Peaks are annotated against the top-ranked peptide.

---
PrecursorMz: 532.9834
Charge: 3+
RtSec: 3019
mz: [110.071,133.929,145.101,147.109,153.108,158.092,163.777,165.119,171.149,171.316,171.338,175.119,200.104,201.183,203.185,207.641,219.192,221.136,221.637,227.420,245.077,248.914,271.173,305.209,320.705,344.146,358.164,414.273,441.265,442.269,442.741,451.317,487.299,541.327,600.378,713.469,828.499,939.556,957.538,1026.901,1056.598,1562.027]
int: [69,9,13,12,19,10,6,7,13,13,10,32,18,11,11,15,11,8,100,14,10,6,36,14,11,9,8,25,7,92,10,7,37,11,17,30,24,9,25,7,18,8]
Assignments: 110.071: Imm-H, 158.092: y1-NH3, 175.119: y1, 200.104: int(AQ), 221.637: b1++, 245.077: int(ED), 271.173: b2++, 320.705: b3++, 344.146: int(VED), 414.273: a1, 442.269: b1, 442.741: b5++, 487.299: y4, 600.378: y5, 713.469: y6, 828.499: y7, 957.538: y8, 1056.598: y9
Best match: [+304.2054]-HVVEDLIAQIR
ID confidence: very strong, 99%
Mods: an iTRAQ 8-plex tag on the N-terminus | Molecular formula: C64[13C]7H121N20[15N]O20 | Calculated monoisotopic mass: 1595.9302 Da | Precursor mass error: -1.1 ppm | Explained intensity: 70% | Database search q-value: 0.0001 | Measured neutral mass: 1595.928 Da | Order not shown by the fragments: A8-I10

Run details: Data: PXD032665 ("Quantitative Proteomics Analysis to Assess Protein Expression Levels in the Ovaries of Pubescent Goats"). Organism(s): Capra hircus. Digestion: trypsin. Which instrument? Q Exactive HF.